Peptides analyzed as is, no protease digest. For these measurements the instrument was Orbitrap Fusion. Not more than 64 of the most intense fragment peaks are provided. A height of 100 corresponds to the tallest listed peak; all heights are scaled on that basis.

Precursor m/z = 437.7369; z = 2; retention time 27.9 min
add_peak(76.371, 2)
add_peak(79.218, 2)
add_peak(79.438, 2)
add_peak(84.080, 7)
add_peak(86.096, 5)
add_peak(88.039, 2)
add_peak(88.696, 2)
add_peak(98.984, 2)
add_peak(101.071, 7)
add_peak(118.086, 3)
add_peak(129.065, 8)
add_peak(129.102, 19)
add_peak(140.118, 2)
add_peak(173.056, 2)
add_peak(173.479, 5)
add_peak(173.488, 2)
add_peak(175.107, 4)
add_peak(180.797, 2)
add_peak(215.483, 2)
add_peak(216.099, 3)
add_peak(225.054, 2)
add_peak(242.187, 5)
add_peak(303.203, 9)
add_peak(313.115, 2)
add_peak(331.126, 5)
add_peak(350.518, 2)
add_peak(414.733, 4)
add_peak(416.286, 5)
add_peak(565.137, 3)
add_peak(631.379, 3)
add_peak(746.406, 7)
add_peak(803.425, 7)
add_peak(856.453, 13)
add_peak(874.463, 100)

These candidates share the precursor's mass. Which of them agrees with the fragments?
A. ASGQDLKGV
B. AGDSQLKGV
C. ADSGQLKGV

Option B: AGDSQLKGV. How many b and y ions does each candidate match? 6 for A, 9 for B and 6 for C.

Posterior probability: 99%
Annotated peaks: {"immonium K-NH3": 84.080, "immonium L/I": 86.096, "immonium D": 88.039, "a2": 101.071, "y1": 118.086, "b2": 129.065, "y2": 175.107, "a3": 216.099, "y3": 303.203, "b4-H2O": 313.115, "b4": 331.126, "y4": 416.286, "y6": 631.379, "y7": 746.406, "y8": 803.425, "precursor": 874.463}